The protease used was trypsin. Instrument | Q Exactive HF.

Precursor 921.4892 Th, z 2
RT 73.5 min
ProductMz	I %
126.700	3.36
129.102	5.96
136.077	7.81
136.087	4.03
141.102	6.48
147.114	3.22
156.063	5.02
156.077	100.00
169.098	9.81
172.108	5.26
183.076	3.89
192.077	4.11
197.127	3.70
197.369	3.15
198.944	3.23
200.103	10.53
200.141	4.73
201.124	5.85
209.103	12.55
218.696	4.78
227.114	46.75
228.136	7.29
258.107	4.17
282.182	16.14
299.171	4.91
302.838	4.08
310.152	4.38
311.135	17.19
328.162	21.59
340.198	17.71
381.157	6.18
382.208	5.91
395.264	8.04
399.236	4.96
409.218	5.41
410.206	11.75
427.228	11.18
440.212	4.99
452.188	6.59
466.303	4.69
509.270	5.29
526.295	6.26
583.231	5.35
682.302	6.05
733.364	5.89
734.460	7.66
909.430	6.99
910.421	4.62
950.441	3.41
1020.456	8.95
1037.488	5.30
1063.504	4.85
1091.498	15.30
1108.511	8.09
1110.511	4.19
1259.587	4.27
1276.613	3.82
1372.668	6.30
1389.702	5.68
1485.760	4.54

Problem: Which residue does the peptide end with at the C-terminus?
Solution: H, histidine.

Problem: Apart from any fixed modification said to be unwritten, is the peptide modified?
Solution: Nope.

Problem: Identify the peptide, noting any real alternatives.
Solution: QAQVVMHDQAPALIIAH (99%)

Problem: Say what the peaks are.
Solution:
- int AP-CO, 141.102
- y1, 156.077
- int AP, 169.098
- a2, 172.108
- b2-NH3, 183.076
- b2, 200.103
- int QV-CO, 200.141
- y2-H2O, 209.103
- y2, 227.114
- int QV, 228.136
- int PAL, 282.182
- int AQV, 299.171
- b3-H2O, 310.152
- b3-NH3, 311.135
- b3, 328.162
- y3, 340.198
- int PALI, 395.264
- a4, 399.236
- b4-H2O, 409.218
- b4-NH3, 410.206
- b4, 427.228
- int HDQA, 452.188
- b5-NH3, 509.270
- b5, 526.295
- y7, 734.460
- b8, 909.430
- b9-NH3, 1020.456
- b9, 1037.488
- b10-NH3, 1091.498
- b10, 1108.511
- b12-NH3, 1259.587
- b12, 1276.613
- b13-NH3, 1372.668
- b13, 1389.702
- b14-NH3, 1485.760

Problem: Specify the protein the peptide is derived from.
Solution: Dipeptide ABC transporter, substrate-binding protein (dppA, B4EZ87, Proteus mirabilis), residues 489 to 505.